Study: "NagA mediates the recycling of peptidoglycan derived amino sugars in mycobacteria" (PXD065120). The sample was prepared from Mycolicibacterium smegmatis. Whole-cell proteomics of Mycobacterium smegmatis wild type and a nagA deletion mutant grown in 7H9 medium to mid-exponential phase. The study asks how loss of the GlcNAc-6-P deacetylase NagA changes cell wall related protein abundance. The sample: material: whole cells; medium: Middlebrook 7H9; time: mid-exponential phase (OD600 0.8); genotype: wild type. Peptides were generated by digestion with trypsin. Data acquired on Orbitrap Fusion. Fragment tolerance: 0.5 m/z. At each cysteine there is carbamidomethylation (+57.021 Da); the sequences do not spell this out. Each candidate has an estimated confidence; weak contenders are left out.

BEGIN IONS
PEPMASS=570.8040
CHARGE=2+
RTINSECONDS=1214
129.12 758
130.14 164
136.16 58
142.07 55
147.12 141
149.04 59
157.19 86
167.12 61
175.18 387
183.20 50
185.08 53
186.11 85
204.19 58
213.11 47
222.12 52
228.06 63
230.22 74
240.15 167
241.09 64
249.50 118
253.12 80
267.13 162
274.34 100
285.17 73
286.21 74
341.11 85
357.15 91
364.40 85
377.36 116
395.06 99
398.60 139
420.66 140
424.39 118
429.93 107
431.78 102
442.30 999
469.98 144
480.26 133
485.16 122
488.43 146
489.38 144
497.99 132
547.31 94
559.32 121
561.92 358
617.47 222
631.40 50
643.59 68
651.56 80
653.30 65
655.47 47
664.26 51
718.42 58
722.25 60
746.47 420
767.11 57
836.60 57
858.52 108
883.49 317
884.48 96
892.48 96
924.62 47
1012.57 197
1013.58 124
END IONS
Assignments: y1-H2O = 157.19, y1 = 175.18, a2 = 230.22, b2-H2O = 240.15, y2 = 274.34, y7^2 = 442.30, y4 = 488.43, y8-H2O^2 = 497.99, precursor-H2O^2 = 561.92, y5 = 617.47, b5 = 653.30, y6 = 746.47, y7 = 883.49, y7 isotope = 884.48, y8 = 1012.57, y8 isotope = 1013.58
Top hit: KEHEELTVR, probability 0.99
Calculated monoisotopic mass: 1139.5935 Da
Error: -0.0 ppm
Matched intensity: 44%
Cleavages seen: 7 of 8
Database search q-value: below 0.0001
Neutral mass: 1139.593 Da